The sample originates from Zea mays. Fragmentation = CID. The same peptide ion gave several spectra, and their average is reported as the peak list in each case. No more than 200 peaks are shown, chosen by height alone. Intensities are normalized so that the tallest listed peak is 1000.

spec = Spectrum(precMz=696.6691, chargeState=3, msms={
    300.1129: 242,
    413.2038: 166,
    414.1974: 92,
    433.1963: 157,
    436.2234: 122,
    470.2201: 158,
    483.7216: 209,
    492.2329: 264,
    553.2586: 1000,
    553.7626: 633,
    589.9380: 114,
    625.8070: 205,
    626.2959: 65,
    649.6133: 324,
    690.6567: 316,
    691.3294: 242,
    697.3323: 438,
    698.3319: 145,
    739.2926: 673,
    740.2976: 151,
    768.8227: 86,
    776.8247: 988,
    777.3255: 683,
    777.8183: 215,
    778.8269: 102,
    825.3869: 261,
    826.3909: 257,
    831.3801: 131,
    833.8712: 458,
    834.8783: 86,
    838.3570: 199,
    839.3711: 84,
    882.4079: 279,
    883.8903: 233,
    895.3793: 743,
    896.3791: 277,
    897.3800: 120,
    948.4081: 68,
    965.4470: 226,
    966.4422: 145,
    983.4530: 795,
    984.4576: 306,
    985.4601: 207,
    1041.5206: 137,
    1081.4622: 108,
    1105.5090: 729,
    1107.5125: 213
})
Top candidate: ALHGGNFQGTPIGVSM[Oxidation]DNTR, probability 90%
Elemental formula: C87H138N28O30S; Monoisotopic mass: 2086.9854 Da; Matched intensity: 64%
Peak labels:
ion	m/z
y10 2+	553.2586
b10	983.4530
y8	895.3793
y10	1105.5090
y6	739.2926
y10 2+ isotope	553.7626
precursor-H2O 3+	690.6567
b10 isotope	984.4576
b9	882.4079
y8 isotope	896.3791
b10 2+	492.2329
b8	825.3869
b8 isotope	826.3909
y17 2+	883.8903
b10-H2O	965.4470
b10-NH3 2+	483.7216
b10 2nd isotope	985.4601
b13 2+	625.8070
y7	838.3570
b9-NH3 2+	433.1963
y6 isotope	740.2976
b10-H2O isotope	966.4422
y10-CH4SO	1041.5206
y8-CH4SO	831.3801
b5	436.2234
y8 2nd isotope	897.3800
y7 isotope	839.3711